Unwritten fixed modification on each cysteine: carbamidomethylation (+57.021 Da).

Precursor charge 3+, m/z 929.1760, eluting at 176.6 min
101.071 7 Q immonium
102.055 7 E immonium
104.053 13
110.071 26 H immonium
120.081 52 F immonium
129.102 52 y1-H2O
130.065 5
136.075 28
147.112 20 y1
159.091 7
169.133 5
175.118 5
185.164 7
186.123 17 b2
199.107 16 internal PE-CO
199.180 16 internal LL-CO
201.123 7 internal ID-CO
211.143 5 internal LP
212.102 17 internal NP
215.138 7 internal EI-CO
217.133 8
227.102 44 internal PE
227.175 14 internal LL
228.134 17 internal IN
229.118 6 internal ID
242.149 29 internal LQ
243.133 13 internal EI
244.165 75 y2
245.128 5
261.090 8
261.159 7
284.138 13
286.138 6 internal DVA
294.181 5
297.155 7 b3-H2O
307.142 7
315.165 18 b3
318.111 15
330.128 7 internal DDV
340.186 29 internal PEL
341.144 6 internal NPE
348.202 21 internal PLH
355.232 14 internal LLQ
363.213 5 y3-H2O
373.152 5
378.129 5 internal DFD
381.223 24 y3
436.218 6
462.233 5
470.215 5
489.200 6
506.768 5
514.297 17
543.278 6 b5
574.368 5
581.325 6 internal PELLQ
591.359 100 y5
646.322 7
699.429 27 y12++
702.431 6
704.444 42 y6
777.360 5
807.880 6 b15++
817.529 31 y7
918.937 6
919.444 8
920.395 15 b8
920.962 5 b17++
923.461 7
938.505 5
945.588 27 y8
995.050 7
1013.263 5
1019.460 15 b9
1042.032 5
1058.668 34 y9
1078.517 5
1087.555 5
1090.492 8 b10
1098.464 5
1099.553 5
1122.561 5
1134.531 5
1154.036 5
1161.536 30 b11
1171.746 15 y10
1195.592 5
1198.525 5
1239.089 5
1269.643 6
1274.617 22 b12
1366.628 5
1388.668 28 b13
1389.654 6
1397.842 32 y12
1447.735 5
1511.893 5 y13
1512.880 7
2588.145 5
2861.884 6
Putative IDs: {"GKEIDFDDVAAINPELLQLLPLHPK": "99%"}
Mods: none
Molecular formula: C128H205N31O38
Share of listed intensity explained: 75%
Backbone bonds with an ion: 18 of 24
Protein match: Kinesin-like protein KIF2C (KIF2C, Q99661)
Protein positions: 53-77
Protein's organism: Homo sapiens
Precursor neutral mass: 2784.506 Da
Order not fixed by the main ion series: G1-K2, I4-D5, F6-D8, P14-E15, P21-L22

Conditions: Sample from Homo sapiens. Sample conditions: method: strong cation exchange fractionation; extract: strong cation exchange peptide fraction; fraction: SCX fraction X. Enzyme: trypsin. MS/MS fragmentation: HCD.